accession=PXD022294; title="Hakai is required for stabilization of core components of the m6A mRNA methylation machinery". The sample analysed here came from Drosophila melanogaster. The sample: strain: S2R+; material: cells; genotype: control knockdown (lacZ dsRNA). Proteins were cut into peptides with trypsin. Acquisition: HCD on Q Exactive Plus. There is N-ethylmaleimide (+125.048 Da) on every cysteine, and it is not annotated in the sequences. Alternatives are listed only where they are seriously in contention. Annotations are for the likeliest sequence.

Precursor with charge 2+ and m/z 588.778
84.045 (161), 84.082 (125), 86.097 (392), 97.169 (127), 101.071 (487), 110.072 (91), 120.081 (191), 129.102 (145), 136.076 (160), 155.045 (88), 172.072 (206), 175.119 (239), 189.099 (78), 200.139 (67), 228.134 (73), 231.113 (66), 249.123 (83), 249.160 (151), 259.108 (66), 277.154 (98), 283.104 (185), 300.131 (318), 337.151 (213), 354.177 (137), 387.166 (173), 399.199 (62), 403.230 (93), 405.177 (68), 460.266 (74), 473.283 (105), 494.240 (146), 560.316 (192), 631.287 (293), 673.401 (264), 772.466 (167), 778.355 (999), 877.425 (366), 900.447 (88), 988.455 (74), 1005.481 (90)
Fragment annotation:
immonium Q-NH3	84.05
immonium L/I	86.10
immonium Q	101.07
immonium F	120.08
b2-NH3	155.05
b2	172.07
y1	175.12
internal-QV-CO	200.14
internal-QV	228.13
b3-NH3	283.10
b3	300.13
b4	399.20
y3	403.23
y7-H2O^2	494.24
y4	631.29
y5	778.36
y6	877.43
y7-NH3	988.46
y7	1005.48
Best candidate: GNQVFCLDR
Est. probability: 99%
Modified residues: only the fixed ones; Chemical formula: C50H77N15O16S; Calculated mass: 1175.5393 Da; Protein match: Coatomer subunit alpha (alphaCOP, O77285); Taxon: Drosophila melanogaster